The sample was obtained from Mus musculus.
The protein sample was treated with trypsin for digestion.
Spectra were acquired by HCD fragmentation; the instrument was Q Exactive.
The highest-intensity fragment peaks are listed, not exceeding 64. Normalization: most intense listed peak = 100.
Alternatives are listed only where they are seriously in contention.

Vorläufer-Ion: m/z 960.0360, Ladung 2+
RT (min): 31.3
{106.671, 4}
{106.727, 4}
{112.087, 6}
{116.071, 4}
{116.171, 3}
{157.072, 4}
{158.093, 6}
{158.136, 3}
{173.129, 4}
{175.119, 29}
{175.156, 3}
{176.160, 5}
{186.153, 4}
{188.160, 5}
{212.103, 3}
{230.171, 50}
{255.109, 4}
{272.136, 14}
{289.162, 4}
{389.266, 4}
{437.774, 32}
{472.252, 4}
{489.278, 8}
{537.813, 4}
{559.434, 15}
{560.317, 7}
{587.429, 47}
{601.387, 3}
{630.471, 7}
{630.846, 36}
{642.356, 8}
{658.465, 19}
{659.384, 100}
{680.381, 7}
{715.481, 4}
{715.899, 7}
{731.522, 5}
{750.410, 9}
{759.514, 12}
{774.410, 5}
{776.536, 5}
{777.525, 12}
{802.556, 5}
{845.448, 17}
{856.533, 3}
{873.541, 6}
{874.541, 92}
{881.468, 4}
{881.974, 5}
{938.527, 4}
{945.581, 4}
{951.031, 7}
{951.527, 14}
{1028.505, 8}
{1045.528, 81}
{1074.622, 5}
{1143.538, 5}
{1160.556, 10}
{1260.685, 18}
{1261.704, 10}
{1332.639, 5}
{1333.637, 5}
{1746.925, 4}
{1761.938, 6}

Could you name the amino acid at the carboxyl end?
Arginine (R)

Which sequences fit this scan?
[+229.1629]-K[+229.1629]ATDAEADVASLNR
How sure: 99%

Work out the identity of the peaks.
659.384 -> y6 | 874.541 -> b4 | 1045.528 -> y10 | 230.171 -> cleaved tag | 587.429 -> b1 | 630.846 -> b8^2+ | 175.119 -> y1 | 658.465 -> b2 | 1260.685 -> b8 | 845.448 -> y8 | 559.434 -> a1 | 272.136 -> y2-17 | 951.527 -> precursor-17^2+ | 759.514 -> b3 | 1160.556 -> y11 | 750.410 -> b11-18^2+ | 489.278 -> y4 | 1028.505 -> y10-17 | 642.356 -> y6-17 | 630.471 -> a2 | 680.381 -> b9^2+ | 715.899 -> b10^2+ | 560.317 -> y5 | 951.031 -> precursor-18^2+ | 158.093 -> y1-17 | 112.087 -> R-17 immonium | 1074.622 -> b6 | 1333.637 -> y13 13C | 731.522 -> a3 | 1143.538 -> y11-17 | 1332.639 -> y13 | 774.410 -> y7 | 289.162 -> y2 | 945.581 -> b5 | 472.252 -> y4-17 | 856.533 -> b4-18

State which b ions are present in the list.
b1, b2, b3, b4, b5, b6, b8, b9 and b10.

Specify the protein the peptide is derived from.
Tropomyosin beta chain (Tpm2, P58774), residues 77 to 90; the same sequence is also encoded elsewhere (other genes: 1).

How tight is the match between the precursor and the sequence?
The calculated m/z equals 960.0336; accordingly, the error equals +2.6 ppm.